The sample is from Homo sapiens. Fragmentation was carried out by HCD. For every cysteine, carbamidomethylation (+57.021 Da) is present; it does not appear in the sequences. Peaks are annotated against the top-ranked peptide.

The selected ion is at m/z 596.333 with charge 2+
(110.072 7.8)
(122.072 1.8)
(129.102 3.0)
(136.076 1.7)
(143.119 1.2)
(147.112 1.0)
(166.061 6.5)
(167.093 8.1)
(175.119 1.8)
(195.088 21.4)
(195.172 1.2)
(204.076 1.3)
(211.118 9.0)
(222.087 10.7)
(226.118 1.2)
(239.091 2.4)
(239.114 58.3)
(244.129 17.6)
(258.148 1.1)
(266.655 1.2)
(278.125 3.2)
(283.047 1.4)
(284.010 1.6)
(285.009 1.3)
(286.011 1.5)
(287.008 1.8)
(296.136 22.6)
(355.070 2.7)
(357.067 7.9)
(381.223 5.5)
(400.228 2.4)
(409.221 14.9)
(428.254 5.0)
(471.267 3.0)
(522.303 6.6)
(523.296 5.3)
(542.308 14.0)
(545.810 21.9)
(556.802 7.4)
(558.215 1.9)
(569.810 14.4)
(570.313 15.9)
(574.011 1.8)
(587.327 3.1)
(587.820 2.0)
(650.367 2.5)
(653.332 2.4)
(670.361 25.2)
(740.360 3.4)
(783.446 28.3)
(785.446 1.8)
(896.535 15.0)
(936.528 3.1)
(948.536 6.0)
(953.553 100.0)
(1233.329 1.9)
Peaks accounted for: H immonium 110.07, internal HG-CO 167.09, internal HG 195.09, a_2+ 211.12, y_2-H2O+ 226.12, b_2+ 239.11, y_2+ 244.13, b_3-H2O+ 278.13, b_3+ 296.14, a_4+ 381.22, y_3+ 400.23, b_4+ 409.22, y_4+ 471.27, b_5+ 522.30, b_10++ 523.30, y_5+ 542.31, y_10++ 545.81, precursor-H2O++ 587.33, precursor-NH3++ 587.82, b_6+ 650.37, y_6-NH3+ 653.33, y_6+ 670.36, y_7+ 783.45, y_8+ 896.54, y_9-NH3+ 936.53, b_9+ 948.54, y_9+ 953.55
Top hit: THGLLQAARPQ
Certainty: 0.99
Chemical formula: C51H86N18O15; Theoretical neutral mass: 1190.6520 Da; Explained intensity: 79%; Observed mass: 1190.651 Da; Order not fixed by the main ion series: none